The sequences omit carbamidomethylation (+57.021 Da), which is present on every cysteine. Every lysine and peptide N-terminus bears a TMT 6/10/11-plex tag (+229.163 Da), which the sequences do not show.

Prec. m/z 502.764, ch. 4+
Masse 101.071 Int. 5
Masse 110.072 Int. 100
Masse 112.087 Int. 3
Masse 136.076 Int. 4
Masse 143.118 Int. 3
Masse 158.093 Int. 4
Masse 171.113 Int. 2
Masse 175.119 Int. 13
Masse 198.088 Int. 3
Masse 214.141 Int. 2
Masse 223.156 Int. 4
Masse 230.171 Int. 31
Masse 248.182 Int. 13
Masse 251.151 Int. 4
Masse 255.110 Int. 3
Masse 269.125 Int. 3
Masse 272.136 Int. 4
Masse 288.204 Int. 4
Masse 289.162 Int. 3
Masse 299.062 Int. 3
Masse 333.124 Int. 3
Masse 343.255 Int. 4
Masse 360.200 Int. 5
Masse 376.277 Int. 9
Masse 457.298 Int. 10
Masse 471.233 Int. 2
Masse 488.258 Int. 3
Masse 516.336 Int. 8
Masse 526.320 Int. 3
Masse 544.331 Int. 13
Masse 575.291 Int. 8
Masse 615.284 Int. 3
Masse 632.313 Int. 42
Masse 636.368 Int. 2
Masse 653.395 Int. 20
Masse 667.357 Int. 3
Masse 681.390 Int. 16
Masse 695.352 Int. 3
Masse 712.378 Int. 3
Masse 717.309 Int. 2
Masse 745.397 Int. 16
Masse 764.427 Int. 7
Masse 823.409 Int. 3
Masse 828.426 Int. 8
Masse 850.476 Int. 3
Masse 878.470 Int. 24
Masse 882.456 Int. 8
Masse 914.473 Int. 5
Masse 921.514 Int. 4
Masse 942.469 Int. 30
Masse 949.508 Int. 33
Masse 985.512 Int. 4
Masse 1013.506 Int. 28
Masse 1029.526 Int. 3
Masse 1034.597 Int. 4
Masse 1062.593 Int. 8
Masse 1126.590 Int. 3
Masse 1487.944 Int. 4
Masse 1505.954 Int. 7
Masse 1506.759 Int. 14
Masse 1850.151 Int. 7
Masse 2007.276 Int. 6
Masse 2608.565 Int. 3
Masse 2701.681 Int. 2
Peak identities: y1 (175.119) | y2 (289.162) | y3 (360.200) | y4 (488.258) | y5 (575.291) | y6 (632.313) | y7 (745.397) | y8 (882.456) | b1 (343.255) | b2 (457.298) | b3 (544.331) | b4 (681.390) | b5 (828.426) | b6 (942.469) | b7 (1013.506) | b8 (1126.590) | y1-NH3 (158.093) | y2-NH3 (272.136) | y4-NH3 (471.233) | y6-NH3 (615.284) | b3-H2O (526.320) | b5-CH4SO (764.427) | b6-CH4SO (878.470) | b7-CH4SO (949.508) | b8-CH4SO (1062.593) | a3 (516.336) | a4 (653.395) | a6 (914.473) | a7 (985.512) | LG-CO internal (143.118) | LG internal (171.113) | LH-CO internal (223.156) | LH internal (251.151) | M[Oxidation]NA internal (333.124) | imm(Q) (101.071) | imm(H) (110.072) | imm(R-NH3) (112.087) | whole tag (230.171)
Assignment: LNSHM[Oxidation]NALHLGSQANR
Assignment confidence: 99%
Other candidates: none found
PTMs: oxidation on M5
Bonds covered: 15 of 15
Organism: Homo sapiens
Measured neutral mass: 2007.027 Da
Order not shown by the fragments: none

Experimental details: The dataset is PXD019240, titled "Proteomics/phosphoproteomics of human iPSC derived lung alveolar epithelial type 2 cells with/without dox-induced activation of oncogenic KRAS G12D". Biological source: Homo sapiens. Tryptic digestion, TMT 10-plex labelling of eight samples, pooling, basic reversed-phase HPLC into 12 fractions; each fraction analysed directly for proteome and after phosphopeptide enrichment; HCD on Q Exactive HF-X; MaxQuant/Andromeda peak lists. Sample conditions: strain: iPSC line with NKX2-1 GFP and SFTPC tdTomato reporters; material: iPSC-derived alveolar epithelial type 2 cells; genotype: doxycycline-inducible KRAS G12D in AAVS1; extract: whole proteome; tmt mix: doxycycline vs vehicle. Enzymatic digestion was performed using trypsin. The measurements were made on Q Exactive HF-X. Where isotope peaks gave a fragment's charge, it was converted to its singly charged m/z.